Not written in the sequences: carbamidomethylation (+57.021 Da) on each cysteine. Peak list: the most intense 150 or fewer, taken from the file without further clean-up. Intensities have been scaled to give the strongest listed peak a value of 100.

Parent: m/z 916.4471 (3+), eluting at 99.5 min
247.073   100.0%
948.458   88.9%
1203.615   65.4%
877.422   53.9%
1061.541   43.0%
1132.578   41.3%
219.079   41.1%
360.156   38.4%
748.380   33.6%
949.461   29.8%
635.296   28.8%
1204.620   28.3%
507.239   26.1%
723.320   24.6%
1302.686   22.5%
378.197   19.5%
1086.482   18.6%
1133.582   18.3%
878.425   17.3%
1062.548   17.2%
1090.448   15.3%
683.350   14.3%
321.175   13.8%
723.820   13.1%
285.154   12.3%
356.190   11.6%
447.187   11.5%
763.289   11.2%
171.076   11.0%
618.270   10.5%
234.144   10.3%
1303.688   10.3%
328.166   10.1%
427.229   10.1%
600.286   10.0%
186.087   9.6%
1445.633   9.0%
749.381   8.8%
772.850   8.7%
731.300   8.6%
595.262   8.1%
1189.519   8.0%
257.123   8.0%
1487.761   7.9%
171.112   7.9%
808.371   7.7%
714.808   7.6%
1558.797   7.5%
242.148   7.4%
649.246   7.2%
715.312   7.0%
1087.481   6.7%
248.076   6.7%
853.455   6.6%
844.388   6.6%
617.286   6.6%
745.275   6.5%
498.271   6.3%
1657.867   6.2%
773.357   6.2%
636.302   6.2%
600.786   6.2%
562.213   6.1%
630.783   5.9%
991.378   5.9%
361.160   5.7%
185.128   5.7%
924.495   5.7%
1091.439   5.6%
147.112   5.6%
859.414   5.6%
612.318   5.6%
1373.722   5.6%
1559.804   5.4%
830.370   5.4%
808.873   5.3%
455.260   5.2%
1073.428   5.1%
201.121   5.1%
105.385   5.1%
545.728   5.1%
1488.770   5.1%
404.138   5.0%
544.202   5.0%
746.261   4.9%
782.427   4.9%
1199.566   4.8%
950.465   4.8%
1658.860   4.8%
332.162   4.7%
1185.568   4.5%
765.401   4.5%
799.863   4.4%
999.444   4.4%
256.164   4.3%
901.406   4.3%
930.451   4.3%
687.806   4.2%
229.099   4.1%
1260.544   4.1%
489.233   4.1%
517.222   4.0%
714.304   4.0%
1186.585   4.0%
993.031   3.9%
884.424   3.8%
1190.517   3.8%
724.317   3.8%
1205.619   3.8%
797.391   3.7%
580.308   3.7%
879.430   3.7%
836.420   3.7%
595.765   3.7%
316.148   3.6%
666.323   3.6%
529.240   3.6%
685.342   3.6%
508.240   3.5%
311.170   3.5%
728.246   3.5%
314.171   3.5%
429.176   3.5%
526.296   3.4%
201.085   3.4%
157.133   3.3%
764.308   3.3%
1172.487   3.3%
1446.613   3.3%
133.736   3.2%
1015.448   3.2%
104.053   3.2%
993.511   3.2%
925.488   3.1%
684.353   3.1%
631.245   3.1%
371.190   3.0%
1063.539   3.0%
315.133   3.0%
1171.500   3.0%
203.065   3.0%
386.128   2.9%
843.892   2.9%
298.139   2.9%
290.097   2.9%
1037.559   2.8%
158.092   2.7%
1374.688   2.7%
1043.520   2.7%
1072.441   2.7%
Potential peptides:
* DMISDSNPMVVANAVAALAEIQEGSSK | 99%
Mods: none | Elemental formula: C114H191N31O43S2 | Monoisotopic mass: 2746.3153 Da | Bond coverage: 24 of 26 | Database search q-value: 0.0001 | Protein: Beta-adaptin-like protein (AXG93_1200s1350, A0A176WKW5) | Residues: 169-195 | Observed mass: 2746.319 Da
Fragment matches: 147.112 is y1, 234.144 is y2, 321.175 is y3, 378.197 is y4, 507.239 is y5, 635.296 is y6, 748.380 is y7, 877.422 is y8, 948.458 is y9, 1061.541 is y10, 1132.578 is y11, 1203.615 is y12, 1302.686 is y13, 1373.722 is y14, 1487.761 is y15, 1558.797 is y16, 1657.867 is y17, 247.073 is b2, 360.156 is b3, 447.187 is b4, 562.213 is b5, 649.246 is b6, 763.289 is b7, 991.378 is b9, 1090.448 is b10, 1189.519 is b11, 1260.544 is b12, 1445.633 is b14, 489.233 is y5-H2O, 617.286 is y6-H2O, 618.270 is y6-NH3, 859.414 is y8-H2O, 930.451 is y9-H2O, 1185.568 is y24-H2O++, 429.176 is b4-H2O, 544.202 is b5-H2O, 745.275 is b7-H2O, 746.261 is b7-NH3, 1072.441 is b10-H2O, 1073.428 is b10-NH3, 1171.500 is b11-H2O, 1172.487 is b11-NH3, 219.079 is a2, 332.162 is a3, 157.133 is int. AL-CO, 158.092 is int. AN-CO, 171.112 is int. VA, 185.128 is int. AL, 186.087 is int. AN, 201.085 is int. AE, 201.121 is int. IS, 203.065 is int. SD, 229.099 is int. PM, 242.148 is int. IQ, 256.164 is int. AAL, 257.123 is int. ANA, 285.154 is int. VAN, 290.097 is int. SDS, 298.139 is int. ISD-H2O, 314.171 is int. LAE, 316.148 is int. ISD, 328.166 is int. PMV, 356.190 is int. VANA, 371.190 is int. EIQ, 404.138 is int. SDSN, 498.271 is int. PMVVA, 612.318 is int. PMVVAN, 104.053 is imm(M), 248.076 is b2 isotope, 361.160 is b3 isotope, 508.240 is y5 isotope, 636.302 is y6 isotope, 749.381 is y7 isotope, 878.425 is y8 isotope, 879.430 is y8 2nd isotope, 949.461 is y9 isotope, 950.465 is y9 2nd isotope, 1062.548 is y10 isotope, 1133.582 is y11 isotope, 1190.517 is b11 isotope, 1204.620 is y12 isotope, 1205.619 is y12 2nd isotope, 1303.688 is y13 isotope, 1488.770 is y15 isotope, 1559.804 is y16 isotope, 1658.860 is y17 isotope

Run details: The specimen is from Marchantia polymorpha. The sample: run type: fraction series; material: thallus with rhizoids; pooled conditions: Tak-1, Tak-2, Mpfer-1, Mpmri-1; extract: strong cation exchange fractionation; fraction: SCX fraction 5. Enzyme: trypsin. Instrument = Q Exactive Plus; fragmentation = HCD.